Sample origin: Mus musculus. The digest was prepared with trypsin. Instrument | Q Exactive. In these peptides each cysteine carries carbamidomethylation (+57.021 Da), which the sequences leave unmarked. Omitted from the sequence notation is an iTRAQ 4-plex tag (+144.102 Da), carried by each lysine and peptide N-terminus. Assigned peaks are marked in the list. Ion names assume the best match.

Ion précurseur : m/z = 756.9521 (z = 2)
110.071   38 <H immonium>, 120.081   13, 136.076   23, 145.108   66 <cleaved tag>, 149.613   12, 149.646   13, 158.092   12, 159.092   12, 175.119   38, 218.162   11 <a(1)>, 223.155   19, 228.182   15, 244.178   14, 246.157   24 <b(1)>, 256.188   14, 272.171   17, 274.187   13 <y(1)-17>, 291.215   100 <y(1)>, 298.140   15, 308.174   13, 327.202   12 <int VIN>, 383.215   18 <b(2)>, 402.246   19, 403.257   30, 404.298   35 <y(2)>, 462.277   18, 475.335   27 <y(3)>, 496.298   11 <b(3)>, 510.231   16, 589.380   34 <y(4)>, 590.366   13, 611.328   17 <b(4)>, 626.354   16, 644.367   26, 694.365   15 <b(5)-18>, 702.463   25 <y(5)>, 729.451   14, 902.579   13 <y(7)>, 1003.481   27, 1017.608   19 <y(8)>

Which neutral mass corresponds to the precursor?
Using (m/z − 1.00728) × 2, the mass is 1511.890 Da.

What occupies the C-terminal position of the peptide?
Lysine (K)

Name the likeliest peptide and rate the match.
THIDTVINALK
Confidence: confident

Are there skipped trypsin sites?
None were missed.

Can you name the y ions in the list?
y1, y2, y3, y4, y5, y7 and y8.

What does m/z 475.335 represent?
The m/z 475.335 peak is y(3), meaning the last 3 residues (ALK), charge 1+.

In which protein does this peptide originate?
AP-2 complex subunit alpha-1 (Ap2a1, P17426), residues 368 to 378.